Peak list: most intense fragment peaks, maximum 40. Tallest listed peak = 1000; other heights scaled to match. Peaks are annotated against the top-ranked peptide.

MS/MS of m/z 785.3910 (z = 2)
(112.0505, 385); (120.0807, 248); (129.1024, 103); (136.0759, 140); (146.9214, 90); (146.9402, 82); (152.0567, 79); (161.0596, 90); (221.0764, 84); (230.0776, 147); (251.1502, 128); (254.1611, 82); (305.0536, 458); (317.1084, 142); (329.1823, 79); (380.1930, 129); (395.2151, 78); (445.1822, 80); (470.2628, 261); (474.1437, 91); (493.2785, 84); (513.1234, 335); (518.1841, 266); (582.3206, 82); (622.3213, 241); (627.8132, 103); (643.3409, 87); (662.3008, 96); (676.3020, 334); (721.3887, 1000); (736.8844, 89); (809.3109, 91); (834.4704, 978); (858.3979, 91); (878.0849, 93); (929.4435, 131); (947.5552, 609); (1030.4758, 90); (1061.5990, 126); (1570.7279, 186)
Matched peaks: 221.08 -> y2 +DS, 251.15 -> b2 +LH, 380.19 -> b3 +E, 493.28 -> b4 +L, 622.32 -> b5 +E, 721.39 -> b6 +V, 834.47 -> b7 +L, 947.56 -> b8 +L, 1061.60 -> b9 +N, 317.11 -> y3-H2O, 230.08 -> ND internal
Peptide call: LHELEVLLNSSNDS
Assignment confidence: firm
Other contenders: none in contention
Modified residues: none | Molecular formula: C66H108N18O26 | Calculated mass: 1568.7682 Da | Matched intensity: 45% | Protein match: Uncharacterized protein (A0A913XQA7) | Protein positions: 1518-1531 | Precursor neutral mass: 1568.767 Da | Specificity: one end was not made by the enzyme | Stretches of unproven order: L1-H2, S10-N12, D13-S14

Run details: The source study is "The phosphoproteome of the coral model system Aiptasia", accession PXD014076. Sampled organism(s): Exaiptasia diaphana. Conditions of this sample: material: whole anemones; extract: TiO2 phosphopeptide enrichment after high pH fractionation. Digestion enzyme: trypsin. Peaks come from MaxQuant's processed lists, in which most multiply charged fragments are given as 1+.